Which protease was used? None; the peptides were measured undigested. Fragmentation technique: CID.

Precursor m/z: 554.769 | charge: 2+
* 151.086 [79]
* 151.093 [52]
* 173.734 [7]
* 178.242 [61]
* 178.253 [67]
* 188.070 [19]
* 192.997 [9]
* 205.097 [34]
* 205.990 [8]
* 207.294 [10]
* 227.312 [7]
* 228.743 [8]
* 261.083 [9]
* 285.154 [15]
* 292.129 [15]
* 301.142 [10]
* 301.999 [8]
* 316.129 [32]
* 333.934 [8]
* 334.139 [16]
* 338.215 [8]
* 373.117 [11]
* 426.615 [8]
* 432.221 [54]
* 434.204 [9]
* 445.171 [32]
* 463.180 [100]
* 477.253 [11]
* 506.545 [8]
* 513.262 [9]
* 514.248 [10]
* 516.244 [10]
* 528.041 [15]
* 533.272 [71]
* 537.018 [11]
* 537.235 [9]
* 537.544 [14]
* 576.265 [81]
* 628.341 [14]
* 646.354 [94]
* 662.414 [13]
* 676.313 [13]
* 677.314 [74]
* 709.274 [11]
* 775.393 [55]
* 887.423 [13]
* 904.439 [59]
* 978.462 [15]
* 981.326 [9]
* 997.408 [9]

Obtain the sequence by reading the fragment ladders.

The 2+ precursor ion, m/z 554.769, has neutral mass 1107.523 Da.

y ladder, starting at 19.018 for water plus a proton, read from the C-terminus:
y1 205.097: +186.079 = W
y2 334.139: +129.042 = E
y3 463.180: +129.041 = E
y4 576.265: +113.085 = L/I
y5 677.314: +101.049 = T
MH+ - last y ion: 431.22 = a gap, not read here

The b ions, taken from the N-terminus, build up from a proton (1.007):
b ion 285.154: +284.147 = a mass that would fit F + H, or Q + R
b ion 432.221: +147.067 = F
b ion 533.272: +101.051 = T
b ion 646.354: +113.082 = L/I
b ion 775.393: +129.039 = E
b ion 904.439: +129.046 = E
Delta (MH+ - H2O - last b): 186.08 = W

These steps get as far as <284.147>FTLEEW, leaving the gaps open. Mass does not tell L from I, so L stands for either.

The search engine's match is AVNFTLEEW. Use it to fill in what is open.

284.147: AVN, 284.148 by calculation
The peptide's calculated mass is 1107.524 Da.

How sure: 99%
Annotated peaks: y1 (205.097), y2 (334.139), y3 (463.180), y4 (576.265), y5 (677.314), b3 (285.154), b4 (432.221), b5 (533.272), b6 (646.354), b7 (775.393), b8 (904.439), y2-H2O (316.129), y3-H2O (445.171), b5-NH3 (516.244), b6-H2O (628.341), b8-NH3 (887.423)